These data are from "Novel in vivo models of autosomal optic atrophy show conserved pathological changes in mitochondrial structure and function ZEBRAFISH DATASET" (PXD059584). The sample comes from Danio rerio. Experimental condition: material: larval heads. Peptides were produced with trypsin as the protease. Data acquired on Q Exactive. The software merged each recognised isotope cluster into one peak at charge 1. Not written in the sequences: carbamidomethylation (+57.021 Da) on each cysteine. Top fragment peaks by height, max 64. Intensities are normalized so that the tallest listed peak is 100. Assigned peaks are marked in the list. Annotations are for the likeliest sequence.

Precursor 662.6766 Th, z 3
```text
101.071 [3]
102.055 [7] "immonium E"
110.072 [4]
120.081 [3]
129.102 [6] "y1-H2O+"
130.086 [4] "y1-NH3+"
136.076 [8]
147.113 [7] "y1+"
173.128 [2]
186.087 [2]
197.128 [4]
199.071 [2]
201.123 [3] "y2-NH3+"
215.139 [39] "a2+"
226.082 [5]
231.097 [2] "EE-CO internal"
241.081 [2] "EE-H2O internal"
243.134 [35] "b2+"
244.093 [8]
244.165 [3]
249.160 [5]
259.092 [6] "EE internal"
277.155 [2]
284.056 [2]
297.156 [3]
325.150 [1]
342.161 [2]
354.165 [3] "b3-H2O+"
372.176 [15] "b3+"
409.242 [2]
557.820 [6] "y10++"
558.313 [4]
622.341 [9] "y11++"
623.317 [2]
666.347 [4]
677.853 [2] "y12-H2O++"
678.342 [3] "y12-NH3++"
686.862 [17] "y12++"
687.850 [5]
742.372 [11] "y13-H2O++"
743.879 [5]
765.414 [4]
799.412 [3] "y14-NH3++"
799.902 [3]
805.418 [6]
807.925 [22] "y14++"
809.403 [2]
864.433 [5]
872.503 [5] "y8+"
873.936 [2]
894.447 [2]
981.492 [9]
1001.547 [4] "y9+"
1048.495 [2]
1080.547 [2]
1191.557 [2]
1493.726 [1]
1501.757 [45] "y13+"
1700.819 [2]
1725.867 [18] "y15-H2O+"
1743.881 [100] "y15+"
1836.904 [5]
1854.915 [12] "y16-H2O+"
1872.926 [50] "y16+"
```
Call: IEELEEELEAERAARAK, probability 0.50; else IEELEEEIEAERAARAK, probability 0.50
Neutral mass: 1985.008 Da